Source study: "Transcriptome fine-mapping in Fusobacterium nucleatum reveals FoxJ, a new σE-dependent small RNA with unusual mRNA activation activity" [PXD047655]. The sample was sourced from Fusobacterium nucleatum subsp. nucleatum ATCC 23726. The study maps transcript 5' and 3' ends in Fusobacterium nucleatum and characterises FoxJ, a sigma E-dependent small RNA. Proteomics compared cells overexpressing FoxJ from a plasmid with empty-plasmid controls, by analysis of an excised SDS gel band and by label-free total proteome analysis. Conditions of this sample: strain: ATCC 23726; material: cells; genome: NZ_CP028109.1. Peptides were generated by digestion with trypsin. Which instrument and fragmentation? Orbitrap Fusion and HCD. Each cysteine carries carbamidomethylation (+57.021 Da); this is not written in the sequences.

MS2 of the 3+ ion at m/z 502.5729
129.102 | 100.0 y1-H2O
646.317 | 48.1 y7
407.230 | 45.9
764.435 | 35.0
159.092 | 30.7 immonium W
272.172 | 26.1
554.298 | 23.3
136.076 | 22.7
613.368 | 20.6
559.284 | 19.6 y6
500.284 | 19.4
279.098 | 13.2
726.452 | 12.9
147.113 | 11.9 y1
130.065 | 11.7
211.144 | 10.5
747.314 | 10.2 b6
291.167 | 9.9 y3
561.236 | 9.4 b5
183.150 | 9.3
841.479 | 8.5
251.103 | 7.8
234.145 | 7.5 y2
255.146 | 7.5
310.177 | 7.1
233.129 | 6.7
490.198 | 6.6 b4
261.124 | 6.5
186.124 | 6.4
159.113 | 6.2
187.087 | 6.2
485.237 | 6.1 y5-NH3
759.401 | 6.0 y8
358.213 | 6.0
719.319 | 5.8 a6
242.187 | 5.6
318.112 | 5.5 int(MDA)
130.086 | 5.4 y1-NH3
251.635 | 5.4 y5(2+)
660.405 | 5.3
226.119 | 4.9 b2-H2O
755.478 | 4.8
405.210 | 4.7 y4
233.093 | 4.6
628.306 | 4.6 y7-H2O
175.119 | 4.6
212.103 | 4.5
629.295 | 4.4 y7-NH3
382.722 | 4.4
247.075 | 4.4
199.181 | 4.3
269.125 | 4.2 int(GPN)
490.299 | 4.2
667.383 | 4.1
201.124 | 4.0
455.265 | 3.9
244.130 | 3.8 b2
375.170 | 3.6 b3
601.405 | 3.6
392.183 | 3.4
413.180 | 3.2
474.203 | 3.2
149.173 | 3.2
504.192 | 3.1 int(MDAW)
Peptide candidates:
#1 DKMDAWLSGPNGSK	high, 99%
Mods: none; Chemical formula: C64H100N18O22S; Calculated mass: 1504.6980 Da; Share of listed intensity explained: 45%; Cleavages seen: 12 of 13; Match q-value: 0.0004; Species: Fusobacterium nucleatum; Precursor neutral mass: 1504.697 Da; Stretches of unproven order: D1-K2
Apparently also in the isolation window: YDIIVEPR (2+), giving y1 175.119, y2 272.172, b2 279.098, b3 392.183, y4 500.284, y5 613.368, y6 726.452, y7 841.479